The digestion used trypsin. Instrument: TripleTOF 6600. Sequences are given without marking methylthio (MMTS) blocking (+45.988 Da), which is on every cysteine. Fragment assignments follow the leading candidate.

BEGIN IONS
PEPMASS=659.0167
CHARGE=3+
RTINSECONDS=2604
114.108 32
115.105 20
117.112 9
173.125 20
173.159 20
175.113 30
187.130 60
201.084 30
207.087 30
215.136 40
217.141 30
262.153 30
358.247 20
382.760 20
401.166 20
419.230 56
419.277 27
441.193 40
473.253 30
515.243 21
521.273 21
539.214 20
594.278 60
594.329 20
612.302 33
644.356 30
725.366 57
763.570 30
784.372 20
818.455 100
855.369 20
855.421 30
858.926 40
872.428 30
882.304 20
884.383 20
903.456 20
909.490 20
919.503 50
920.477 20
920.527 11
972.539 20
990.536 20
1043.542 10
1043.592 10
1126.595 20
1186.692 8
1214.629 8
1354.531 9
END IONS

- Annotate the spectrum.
  175.11 = y1, 419.23 = y3, 473.25 = y4-17, 594.28 = b6-18, 612.30 = b6, 725.37 = b7, 818.46 = y8, 855.37 = b8-17, 872.43 = b8, 919.50 = y9, 972.54 = y10-18, 990.54 = y10, 1214.63 = b12

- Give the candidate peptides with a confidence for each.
  DPNATIIM(+15.99)LATGTGIAPFR
Conf.: very strong

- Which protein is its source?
  Ferredoxin--NADP reductase, chloroplastic (COLO4_26135, A0A1R3HYF5), residues 209 to 227.

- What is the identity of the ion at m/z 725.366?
  m/z 725.366 is labelled b7, which refers to the first 7 residues (DPNATII), charge 1+.